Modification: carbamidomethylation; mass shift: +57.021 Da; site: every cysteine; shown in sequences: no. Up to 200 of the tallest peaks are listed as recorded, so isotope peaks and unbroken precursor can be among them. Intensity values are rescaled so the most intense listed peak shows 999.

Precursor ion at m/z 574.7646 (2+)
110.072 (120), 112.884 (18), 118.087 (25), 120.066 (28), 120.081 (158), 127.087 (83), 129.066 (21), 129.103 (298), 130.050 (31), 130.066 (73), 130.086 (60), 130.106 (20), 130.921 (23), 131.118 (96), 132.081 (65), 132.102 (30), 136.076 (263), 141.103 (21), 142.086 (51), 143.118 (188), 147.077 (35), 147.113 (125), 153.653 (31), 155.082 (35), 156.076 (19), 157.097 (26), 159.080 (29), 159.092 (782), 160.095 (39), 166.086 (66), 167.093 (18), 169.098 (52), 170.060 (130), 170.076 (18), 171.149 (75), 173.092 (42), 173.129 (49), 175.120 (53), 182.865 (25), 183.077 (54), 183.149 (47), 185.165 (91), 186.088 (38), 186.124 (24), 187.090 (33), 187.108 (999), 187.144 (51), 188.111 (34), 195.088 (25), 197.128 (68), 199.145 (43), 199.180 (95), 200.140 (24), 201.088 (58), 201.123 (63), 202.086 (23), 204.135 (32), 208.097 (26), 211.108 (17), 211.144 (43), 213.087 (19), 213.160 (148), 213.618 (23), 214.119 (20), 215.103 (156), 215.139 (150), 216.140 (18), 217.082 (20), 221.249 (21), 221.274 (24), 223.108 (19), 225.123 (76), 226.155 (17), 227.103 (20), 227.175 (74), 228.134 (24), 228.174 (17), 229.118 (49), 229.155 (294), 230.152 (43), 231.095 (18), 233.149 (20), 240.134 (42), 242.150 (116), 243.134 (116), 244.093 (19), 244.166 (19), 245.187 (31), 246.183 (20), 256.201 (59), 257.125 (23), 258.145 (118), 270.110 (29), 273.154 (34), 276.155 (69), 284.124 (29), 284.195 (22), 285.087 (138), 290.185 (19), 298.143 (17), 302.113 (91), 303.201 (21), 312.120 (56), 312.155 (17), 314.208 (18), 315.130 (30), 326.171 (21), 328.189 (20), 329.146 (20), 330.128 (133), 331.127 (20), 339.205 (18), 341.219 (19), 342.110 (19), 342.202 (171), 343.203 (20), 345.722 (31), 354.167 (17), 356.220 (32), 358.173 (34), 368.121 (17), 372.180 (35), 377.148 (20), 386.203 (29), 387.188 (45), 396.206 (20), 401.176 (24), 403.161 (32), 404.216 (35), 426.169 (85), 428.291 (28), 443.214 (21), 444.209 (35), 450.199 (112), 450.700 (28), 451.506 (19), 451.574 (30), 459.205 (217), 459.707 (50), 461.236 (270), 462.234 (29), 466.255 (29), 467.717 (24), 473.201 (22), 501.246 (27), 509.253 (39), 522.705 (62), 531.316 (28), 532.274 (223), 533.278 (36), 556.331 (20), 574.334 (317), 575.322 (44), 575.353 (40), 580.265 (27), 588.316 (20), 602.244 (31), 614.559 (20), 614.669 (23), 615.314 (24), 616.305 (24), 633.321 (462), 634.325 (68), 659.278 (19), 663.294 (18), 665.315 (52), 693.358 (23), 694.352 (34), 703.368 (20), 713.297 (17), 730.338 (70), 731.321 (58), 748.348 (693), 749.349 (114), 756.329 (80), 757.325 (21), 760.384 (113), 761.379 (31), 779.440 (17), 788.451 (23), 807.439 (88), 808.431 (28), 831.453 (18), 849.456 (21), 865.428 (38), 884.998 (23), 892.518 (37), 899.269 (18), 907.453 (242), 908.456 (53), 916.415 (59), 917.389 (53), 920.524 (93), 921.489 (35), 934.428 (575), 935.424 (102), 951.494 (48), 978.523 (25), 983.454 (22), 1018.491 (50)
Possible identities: {"DVWDTAGQEK": "very strong, 99%"}
Calculated monoisotopic mass: 1147.5146 Da | Precursor mass error: +0.1 ppm | Backbone bonds with an ion: 8 of 9 | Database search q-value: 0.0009 | Peptide ends: one end was not made by the enzyme | Order not shown by the fragments: D1-V2
Explained peaks: [(129.066, "int(AG)"), (129.103, "y1-H2O"), (130.086, "y1-NH3"), (147.113, "y1"), (155.082, "int(TA-H2O)"), (159.092, "imm. W"), (160.095, "imm. W M+1"), (173.092, "int(TA)"), (186.088, "int(GQ)"), (187.108, "a2"), (188.111, "a2 M+1"), (215.103, "b2"), (217.082, "int(DT)"), (257.125, "int(AGQ)"), (258.145, "y2-H2O"), (276.155, "y2"), (302.113, "int(WD)"), (315.130, "int(GQE)"), (358.173, "int(TAGQ)"), (386.203, "y3-H2O"), (387.188, "y3-NH3"), (403.161, "int(WDT)"), (404.216, "y3"), (444.209, "y4-NH3"), (459.205, "y8-NH3^2"), (459.707, "y8-NH3^2 M+1"), (461.236, "y4"), (467.717, "y8^2"), (532.274, "y5"), (533.278, "y5 M+1"), (615.314, "y6-H2O"), (633.321, "y6"), (634.325, "y6 M+1"), (730.338, "y7-H2O"), (731.321, "y7-NH3"), (748.348, "y7"), (749.349, "y7 M+1"), (916.415, "y8-H2O"), (934.428, "y8"), (935.424, "y8 M+1")]

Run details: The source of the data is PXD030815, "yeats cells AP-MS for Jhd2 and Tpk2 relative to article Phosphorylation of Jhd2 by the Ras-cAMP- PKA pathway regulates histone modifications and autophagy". The sample was obtained from Saccharomyces cerevisiae. Sample details: material: affinity-purified protein complexes from cell lysate; medium: YPD rich medium; time: grown to OD600 1.0; extract: anti-FLAG or IgG bead affinity purification, on-bead trypsin digest. Proteins were cut into peptides with trypsin. Instrument and fragmentation method: Q Exactive HF, HCD.